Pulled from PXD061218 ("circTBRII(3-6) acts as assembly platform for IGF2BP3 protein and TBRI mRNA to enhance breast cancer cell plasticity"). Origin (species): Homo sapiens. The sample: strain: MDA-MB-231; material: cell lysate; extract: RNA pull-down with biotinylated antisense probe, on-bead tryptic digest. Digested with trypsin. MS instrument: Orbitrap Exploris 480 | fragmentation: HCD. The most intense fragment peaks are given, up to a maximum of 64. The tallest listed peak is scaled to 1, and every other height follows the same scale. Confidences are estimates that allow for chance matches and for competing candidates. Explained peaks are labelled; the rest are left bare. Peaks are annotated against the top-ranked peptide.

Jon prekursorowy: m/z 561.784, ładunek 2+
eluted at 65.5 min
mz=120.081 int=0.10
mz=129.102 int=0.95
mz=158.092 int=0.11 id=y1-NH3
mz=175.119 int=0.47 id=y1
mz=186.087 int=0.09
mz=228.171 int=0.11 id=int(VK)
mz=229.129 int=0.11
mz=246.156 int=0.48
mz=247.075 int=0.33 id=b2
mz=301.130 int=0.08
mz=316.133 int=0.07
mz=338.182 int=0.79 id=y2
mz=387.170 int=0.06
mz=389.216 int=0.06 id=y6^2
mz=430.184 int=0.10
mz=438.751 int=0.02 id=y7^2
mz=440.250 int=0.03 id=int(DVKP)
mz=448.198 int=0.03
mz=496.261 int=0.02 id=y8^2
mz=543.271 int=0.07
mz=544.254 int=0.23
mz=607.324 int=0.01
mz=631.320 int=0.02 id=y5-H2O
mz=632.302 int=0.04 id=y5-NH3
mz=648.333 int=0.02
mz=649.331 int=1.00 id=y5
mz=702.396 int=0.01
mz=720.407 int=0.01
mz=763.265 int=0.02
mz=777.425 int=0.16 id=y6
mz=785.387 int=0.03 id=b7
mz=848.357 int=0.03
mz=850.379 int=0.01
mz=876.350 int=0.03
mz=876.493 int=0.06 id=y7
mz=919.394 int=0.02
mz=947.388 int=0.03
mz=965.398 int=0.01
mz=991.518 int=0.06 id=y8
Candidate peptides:
1. MDVKPVDYR - 99%
PTMs: none; Molecular formula: C49H79N13O15S; Backbone bonds with an ion: 6 of 8; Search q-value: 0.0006; From protein: Replication protein A 70 kDa DNA-binding subunit (RPA1, P27694); Taxon: Homo sapiens; Neutral mass: 1121.553 Da